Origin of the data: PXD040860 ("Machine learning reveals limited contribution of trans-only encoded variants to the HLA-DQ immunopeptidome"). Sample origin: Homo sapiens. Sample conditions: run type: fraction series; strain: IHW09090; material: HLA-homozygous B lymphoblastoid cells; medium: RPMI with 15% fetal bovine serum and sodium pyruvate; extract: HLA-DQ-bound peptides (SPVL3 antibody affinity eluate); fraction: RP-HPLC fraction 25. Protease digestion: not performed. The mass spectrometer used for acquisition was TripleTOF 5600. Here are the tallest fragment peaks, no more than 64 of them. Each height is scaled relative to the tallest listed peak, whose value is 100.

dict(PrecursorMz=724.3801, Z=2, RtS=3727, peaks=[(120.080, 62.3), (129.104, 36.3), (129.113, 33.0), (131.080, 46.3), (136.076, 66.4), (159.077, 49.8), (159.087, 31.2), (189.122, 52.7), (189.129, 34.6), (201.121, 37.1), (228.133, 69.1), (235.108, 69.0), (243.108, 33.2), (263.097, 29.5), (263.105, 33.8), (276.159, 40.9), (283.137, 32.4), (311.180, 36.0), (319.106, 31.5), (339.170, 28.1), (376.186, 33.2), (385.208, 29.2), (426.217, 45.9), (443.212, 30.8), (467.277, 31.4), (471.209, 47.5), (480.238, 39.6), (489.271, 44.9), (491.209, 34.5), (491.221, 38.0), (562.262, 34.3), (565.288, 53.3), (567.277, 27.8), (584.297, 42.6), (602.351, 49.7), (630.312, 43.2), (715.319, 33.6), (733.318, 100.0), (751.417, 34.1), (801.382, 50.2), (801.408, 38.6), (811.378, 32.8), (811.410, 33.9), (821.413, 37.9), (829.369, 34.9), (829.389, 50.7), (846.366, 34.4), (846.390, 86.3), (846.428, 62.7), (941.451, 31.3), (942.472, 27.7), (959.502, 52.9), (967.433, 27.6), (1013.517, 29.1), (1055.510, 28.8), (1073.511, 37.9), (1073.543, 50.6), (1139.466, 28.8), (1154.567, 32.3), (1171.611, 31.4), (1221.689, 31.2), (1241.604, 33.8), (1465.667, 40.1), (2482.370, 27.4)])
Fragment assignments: y(2) (189.12), y(3) (276.16), y(5) (489.27), y(6) (602.35), b(2) (263.11), b(3) (376.19), b(4) (491.21), b(5) (562.26), b(7) (733.32), b(8) (846.39), b(9) (959.50), b(10) (1073.51), b(7)-H2O (715.32), b(8)-NH3 (829.37), b(9)-H2O (941.45), b(9)-NH3 (942.47), b(10)-H2O (1055.51), b(11)-H2O (1154.57), b(12)-H2O (1241.60), a(2) (235.11), internal ANG (243.11), Imm-F (120.08)
Top candidate: FDIDANGILNVSAV
Probability correct: 99%
Calculated mass: 1446.7355 Da; Explained intensity: 38%; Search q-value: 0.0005; Neutral mass: 1446.746 Da; Order taken from the database: F1-D2, N6-G7, A13-V14